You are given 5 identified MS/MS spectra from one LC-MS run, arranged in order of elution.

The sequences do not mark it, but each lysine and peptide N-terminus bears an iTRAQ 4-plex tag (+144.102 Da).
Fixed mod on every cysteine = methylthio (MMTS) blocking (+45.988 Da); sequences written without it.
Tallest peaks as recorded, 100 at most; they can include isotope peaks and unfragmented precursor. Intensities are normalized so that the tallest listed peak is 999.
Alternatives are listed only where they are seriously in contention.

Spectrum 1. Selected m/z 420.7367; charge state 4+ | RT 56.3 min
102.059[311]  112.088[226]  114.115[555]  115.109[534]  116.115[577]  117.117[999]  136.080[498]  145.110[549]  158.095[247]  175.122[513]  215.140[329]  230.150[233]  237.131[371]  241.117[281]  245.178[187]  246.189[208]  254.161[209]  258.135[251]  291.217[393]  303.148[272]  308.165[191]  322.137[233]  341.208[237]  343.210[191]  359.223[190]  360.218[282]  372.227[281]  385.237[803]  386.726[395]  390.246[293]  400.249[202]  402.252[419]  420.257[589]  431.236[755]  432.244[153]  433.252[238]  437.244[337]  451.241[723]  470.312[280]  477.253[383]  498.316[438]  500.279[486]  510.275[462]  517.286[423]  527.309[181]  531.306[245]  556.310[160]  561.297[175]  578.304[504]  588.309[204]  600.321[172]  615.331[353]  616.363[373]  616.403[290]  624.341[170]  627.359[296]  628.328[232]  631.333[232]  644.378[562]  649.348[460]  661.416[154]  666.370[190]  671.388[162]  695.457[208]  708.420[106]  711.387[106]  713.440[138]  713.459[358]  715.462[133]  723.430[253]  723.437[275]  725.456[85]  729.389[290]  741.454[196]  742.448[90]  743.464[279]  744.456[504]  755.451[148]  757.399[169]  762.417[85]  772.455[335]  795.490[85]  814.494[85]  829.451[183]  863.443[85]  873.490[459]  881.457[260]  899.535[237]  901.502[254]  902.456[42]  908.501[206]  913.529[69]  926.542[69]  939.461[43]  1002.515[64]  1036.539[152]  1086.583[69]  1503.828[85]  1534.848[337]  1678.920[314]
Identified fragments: [(175.122, "y(1) +R"), (666.370, "y(5)"), (908.501, "y(7) +EI"), (1036.539, "y(8) +Q"), (402.252, "b(2) +TR"), (644.378, "b(4) +LE"), (772.455, "b(5) +Q"), (386.726, "b(5)(2+)"), (901.502, "b(6) +E"), (451.241, "b(6)(2+)"), (158.095, "y(1)-17"), (477.253, "y(3)-17"), (578.304, "y(4)-17"), (649.348, "y(5)-17"), (762.417, "y(6)-17"), (510.275, "y(8)-17(2+)"), (631.333, "y(10)-17(2+)"), (385.237, "b(2)-17"), (498.316, "b(3)-17"), (627.359, "b(4)-17"), (873.490, "a(6)"), (112.088, "imm. R-17"), (145.110, "intact tag"), (114.115, "reporter ion"), (115.109, "reporter ion"), (116.115, "reporter ion"), (117.117, "reporter ion")]
Suggested sequence: TRLEQEIATYRR, 0.99
PTMs: only the fixed ones; Bond coverage: 6 of 11

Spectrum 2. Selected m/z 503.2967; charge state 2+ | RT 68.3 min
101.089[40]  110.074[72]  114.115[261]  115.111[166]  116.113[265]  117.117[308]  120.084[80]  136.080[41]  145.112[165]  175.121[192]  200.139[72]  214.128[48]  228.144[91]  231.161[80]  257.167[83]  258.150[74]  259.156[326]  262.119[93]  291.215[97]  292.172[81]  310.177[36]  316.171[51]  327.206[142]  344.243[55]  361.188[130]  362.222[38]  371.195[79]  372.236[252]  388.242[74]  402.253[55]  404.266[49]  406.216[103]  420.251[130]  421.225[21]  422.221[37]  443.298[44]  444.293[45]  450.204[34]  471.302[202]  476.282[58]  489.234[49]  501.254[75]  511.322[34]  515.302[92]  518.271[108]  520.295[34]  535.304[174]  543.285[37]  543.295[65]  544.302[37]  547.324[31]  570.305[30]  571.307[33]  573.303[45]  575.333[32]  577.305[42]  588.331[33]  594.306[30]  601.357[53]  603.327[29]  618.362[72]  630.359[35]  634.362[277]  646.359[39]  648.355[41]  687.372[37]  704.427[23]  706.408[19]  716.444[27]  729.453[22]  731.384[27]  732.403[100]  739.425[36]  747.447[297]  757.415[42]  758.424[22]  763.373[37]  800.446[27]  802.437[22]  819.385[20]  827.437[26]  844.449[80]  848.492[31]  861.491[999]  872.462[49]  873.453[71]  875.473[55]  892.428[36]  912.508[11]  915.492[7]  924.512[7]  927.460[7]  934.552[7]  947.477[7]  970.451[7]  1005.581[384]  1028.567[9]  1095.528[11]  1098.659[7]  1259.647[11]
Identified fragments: [(175.121, "y(1) +R"), (535.304, "y(4) +FNV"), (634.362, "y(5) +V"), (747.447, "y(6) +I"), (259.156, "b(1) +N"), (372.236, "b(2) +I"), (471.302, "b(3) +V"), (618.362, "b(4) +F"), (732.403, "b(5) +N"), (371.195, "y(3)-17"), (518.271, "y(4)-17"), (601.357, "b(4)-17"), (231.161, "a(1)"), (344.243, "a(2)"), (361.188, "int(VFN)"), (120.084, "imm. F"), (114.115, "reporter ion"), (115.111, "reporter ion"), (116.113, "reporter ion"), (117.117, "reporter ion")]
Suggested sequence: NIVFNVR, 0.99
PTMs: only the fixed ones; Bond coverage: 6 of 6

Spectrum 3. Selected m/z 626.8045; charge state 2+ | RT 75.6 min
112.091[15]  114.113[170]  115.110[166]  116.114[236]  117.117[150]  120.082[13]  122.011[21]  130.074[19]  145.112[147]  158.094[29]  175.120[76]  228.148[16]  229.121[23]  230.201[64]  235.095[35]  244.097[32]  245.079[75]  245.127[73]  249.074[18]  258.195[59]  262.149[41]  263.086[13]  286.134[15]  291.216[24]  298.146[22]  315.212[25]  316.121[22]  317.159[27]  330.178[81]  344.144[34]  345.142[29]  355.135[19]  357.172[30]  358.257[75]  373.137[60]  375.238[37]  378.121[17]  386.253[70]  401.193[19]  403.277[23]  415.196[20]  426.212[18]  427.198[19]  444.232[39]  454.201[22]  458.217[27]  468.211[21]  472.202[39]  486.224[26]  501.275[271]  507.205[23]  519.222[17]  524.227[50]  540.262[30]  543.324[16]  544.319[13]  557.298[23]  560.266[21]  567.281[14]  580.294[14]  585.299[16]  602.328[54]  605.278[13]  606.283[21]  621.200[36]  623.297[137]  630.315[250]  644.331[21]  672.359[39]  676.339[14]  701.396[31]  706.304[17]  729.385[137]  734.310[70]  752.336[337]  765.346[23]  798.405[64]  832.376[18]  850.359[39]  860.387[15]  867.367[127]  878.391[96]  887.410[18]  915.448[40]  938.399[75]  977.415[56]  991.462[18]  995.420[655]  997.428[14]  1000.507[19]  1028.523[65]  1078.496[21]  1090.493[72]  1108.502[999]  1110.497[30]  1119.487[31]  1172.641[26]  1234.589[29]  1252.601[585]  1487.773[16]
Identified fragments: [(175.120, "y(1) +R"), (262.149, "y(2) +S"), (524.227, "y(4) +CI"), (623.297, "y(5) +V"), (752.336, "y(6) +E"), (867.367, "y(7) +D"), (938.399, "y(8) +A"), (995.420, "y(9) +G"), (315.212, "b(2) +LG"), (386.253, "b(3) +A"), (501.275, "b(4) +D"), (630.315, "b(5) +E"), (729.385, "b(6) +V"), (991.462, "b(8) +CI"), (1078.496, "b(9) +S"), (158.094, "y(1)-17"), (507.205, "y(4)-17"), (977.415, "y(9)-18"), (358.257, "a(3)"), (1252.601, "precursor"), (263.086, "int(CI)"), (344.144, "int(DEV)"), (114.113, "reporter ion"), (115.110, "reporter ion"), (116.114, "reporter ion"), (117.117, "reporter ion")]
Suggested sequence: LGADEVCISR, 0.99
PTMs: only the fixed ones; Bond coverage: 8 of 9; Source protein: NAD(P)-dependent alcohol dehydrogenase (DN052_02750, A0A2W1K7R5); Taxon: Acidithiobacillus ferrooxidans

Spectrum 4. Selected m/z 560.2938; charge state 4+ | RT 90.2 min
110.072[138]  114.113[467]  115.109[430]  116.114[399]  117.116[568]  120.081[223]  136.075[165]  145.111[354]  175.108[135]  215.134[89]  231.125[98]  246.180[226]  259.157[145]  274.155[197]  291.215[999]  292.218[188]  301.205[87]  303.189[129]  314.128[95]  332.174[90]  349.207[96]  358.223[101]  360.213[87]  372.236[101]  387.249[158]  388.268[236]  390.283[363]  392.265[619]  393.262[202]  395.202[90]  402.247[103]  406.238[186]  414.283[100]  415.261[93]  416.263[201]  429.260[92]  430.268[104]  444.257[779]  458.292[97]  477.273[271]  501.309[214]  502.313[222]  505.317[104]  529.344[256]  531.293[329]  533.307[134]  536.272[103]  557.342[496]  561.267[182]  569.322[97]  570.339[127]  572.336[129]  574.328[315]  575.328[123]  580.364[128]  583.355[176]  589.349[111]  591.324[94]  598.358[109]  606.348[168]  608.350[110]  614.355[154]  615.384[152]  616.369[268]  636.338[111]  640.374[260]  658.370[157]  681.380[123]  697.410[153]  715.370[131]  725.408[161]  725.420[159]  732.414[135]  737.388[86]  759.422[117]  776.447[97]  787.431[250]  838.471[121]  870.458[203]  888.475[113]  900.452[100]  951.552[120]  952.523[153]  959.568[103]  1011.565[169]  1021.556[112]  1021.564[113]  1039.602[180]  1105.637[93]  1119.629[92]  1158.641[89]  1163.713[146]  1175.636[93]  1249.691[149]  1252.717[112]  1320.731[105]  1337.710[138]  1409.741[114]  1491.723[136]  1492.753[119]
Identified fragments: [(291.215, "y(1) +K"), (406.238, "y(2) +D"), (477.273, "y(3) +A"), (574.328, "y(4) +P"), (737.388, "y(5) +Y"), (301.205, "b(1) +R"), (725.420, "b(5)"), (952.523, "b(7) +LN"), (1021.564, "b(8)-18"), (120.081, "imm. F"), (136.075, "imm. Y"), (114.113, "reporter ion"), (115.109, "reporter ion"), (116.114, "reporter ion"), (117.116, "reporter ion"), (292.218, "y(1) 13C"), (575.328, "y(4) 13C")]
Suggested sequence: RAPQQLNSFLSDYPADK, 0.99
PTMs: only the fixed ones; Bond coverage: 8 of 16; Source protein: 5-methyltetrahydropteroyltriglutamate--homocysteine methyltransferase (metE, B5ELU7); Taxon: Acidithiobacillus ferrooxidans

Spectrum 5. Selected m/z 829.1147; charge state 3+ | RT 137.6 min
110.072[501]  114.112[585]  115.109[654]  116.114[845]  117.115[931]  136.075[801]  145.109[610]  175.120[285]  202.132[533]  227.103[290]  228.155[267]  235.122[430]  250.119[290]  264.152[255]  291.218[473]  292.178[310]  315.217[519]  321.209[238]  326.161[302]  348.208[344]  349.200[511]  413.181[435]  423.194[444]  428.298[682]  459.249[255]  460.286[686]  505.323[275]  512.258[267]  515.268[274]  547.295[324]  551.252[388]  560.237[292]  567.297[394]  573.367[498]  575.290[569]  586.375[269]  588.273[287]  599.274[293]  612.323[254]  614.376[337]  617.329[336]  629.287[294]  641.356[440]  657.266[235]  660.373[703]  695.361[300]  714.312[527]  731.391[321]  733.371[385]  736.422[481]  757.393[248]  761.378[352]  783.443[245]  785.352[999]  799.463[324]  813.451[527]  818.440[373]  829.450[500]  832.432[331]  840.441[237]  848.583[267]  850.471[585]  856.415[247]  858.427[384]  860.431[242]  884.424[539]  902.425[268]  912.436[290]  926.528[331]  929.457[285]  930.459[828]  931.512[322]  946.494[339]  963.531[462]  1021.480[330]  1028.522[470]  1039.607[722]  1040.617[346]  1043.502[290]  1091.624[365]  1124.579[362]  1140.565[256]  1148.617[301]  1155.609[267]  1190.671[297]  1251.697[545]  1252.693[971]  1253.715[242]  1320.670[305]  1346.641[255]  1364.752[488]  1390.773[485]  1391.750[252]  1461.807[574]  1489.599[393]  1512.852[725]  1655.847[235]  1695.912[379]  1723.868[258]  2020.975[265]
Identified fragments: [(291.218, "y(1) +K"), (848.583, "y(5)"), (813.451, "y(12)(2+)"), (202.132, "b(1) +G"), (349.200, "b(2) +F"), (575.290, "b(4) +PE"), (761.378, "b(5) +W"), (860.431, "b(6) +V"), (929.457, "b(7)-18"), (946.494, "b(14)-18(2+)"), (321.209, "a(2)"), (145.109, "intact tag"), (114.112, "reporter ion"), (115.109, "reporter ion"), (116.114, "reporter ion"), (117.115, "reporter ion")]
Suggested sequence: GFPEWVSMDTTELKATIK, 0.90
PTMs: only the fixed ones; Bond coverage: 7 of 17; Source protein: Small ribosomal subunit protein uS4 (rpsD, B5EM98); Taxon: Acidithiobacillus ferrooxidans

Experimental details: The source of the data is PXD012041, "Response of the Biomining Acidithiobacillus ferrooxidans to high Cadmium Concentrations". Biological source: Acidithiobacillus ferrooxidans ATCC 53993. Sample conditions: strain: ATCC 53993; material: cells; itraq mix: control (114), adapted to 100 mM CdSO4 (115), 60 min shock in 75 mM CdSO4 (116). Protein digestion was performed with trypsin. Instrument used: TripleTOF 5600.